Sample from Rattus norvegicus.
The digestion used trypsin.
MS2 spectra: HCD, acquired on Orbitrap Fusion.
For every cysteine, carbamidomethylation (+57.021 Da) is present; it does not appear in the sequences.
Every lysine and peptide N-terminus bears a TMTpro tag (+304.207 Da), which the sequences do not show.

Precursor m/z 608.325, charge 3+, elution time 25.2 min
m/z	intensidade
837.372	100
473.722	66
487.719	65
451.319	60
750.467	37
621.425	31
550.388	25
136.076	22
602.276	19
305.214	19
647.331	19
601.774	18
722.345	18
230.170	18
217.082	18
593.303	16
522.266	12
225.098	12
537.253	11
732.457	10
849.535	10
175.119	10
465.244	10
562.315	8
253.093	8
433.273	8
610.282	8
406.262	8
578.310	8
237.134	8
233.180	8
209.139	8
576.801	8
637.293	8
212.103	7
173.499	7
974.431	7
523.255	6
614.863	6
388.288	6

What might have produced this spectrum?
1. CGAEDHVEAVK 99%

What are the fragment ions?
y1 at 451.319; y2 at 550.388; y3 at 621.425; y4 at 750.467; y5 at 849.535; b1 at 465.244; b2 at 522.266; b3 at 593.303; b4 at 722.345; b5 at 837.372; b6 at 974.431; b6++ at 487.719; b7++ at 537.253; b8++ at 601.774; b9++ at 637.293; y4-H2O at 732.457; int. HV-CO at 209.139; int. DH-CO at 225.098; int. HV at 237.134; int. DH at 253.093; tag ion at 305.214; b8++ 13C at 602.276

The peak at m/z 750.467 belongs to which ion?
The signal at m/z 750.467 corresponds to y4, namely the last 4 residues (EAVK), charge 1+.

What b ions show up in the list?
b1, b2, b3, b4, b5, b6, b7, b8 and b9.

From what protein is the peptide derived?
Alanyl-tRNA editing protein Aarsd1 (Aarsd1, Q5XI97), residues 266 to 276.